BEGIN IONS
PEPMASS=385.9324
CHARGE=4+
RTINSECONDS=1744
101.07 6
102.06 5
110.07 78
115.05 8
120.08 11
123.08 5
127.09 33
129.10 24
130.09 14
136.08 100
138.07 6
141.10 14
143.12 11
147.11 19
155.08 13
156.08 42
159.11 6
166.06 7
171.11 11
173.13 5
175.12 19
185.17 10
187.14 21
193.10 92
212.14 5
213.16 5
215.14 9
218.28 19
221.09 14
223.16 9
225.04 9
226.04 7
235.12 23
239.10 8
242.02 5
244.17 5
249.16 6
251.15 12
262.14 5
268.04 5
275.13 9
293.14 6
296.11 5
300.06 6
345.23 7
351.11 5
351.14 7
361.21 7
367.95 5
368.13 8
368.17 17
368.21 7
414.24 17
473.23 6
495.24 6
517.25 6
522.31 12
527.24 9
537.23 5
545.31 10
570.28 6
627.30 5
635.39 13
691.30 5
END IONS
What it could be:
- GYLGPPHQGPPM[+15.9949]HH	0.75
- another sequence or form	0.25
Precursor neutral mass: 1539.700 Da
Annotation:
immonium Q: 101.07
immonium H: 110.07
immonium Y: 136.08
y1-H2O+: 138.07
y1+: 156.08
a2+: 193.10
b2+: 221.09
y2-H2O+: 275.13
y2+: 293.14
y4-CH4SO+: 473.23
y13+++: 495.24
internal PPHQG: 517.25
y9++: 527.24
y4+: 537.23
y5-CH4SO+: 570.28
y6-CH4SO+: 627.30
y6+: 691.30

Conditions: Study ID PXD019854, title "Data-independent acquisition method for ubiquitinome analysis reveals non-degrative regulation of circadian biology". Biological source: Homo sapiens. Sample conditions: strain: U2OS; material: cells; treatment: MG132 (proteasome inhibitor); dose: 10 µM; time: 4 h; medium: DMEM with 10% fetal bovine serum; extract: diGly (K-ε-GG) antibody enrichment; fraction: pool P1. Proteins were digested with trypsin. Recorded with HCD fragmentation (instrument: Q Exactive).